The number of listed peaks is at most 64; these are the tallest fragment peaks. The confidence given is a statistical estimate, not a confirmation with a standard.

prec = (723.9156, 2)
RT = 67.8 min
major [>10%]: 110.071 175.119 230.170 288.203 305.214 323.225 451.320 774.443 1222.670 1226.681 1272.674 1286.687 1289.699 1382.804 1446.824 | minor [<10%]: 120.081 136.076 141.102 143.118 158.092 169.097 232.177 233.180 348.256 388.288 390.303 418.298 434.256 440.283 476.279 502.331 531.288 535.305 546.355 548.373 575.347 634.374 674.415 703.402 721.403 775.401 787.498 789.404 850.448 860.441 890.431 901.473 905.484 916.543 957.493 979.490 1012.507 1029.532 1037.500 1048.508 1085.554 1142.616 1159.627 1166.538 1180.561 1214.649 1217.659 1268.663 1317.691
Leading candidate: [TMTpro]-IQQLENELR
Estimated probability: 99%
Close rivals: none in contention
Mods: a TMTpro tag on the N-terminus
Theoretical neutral mass: 1445.8163 Da
Precursor mass error: +0.3 ppm
Share of listed intensity explained: 26%
Cleavages seen: 7 of 8
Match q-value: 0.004
From protein: Neurofilament medium polypeptide (Nefm, P12839)
Protein positions: 362-370
Taxon: Rattus norvegicus
Precursor neutral mass: 1445.817 Da
Termini: one end was not made by the enzyme
What each peak is:
- 175.119: y1
- 288.203: y2
- 531.288: y4
- 901.473: y7
- 1029.532: y8
- 418.298: b1
- 546.355: b2
- 674.415: b3
- 787.498: b4
- 916.543: b5
- 1159.627: b7
- 158.092: y1-NH3
- 1012.507: y8-NH3
- 390.303: a1
- 1446.824: precursor
- 305.214: intact tag

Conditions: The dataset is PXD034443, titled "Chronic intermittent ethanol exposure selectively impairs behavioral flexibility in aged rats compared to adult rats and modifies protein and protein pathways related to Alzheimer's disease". The biological source of the sample is Rattus norvegicus. Experimental condition: material: hippocampus; time: aged (70 weeks old at start); tmt mix: ethanol gavage and water gavage rats; fraction: 20. Proteolysis: trypsin. Run on Q Exactive HF.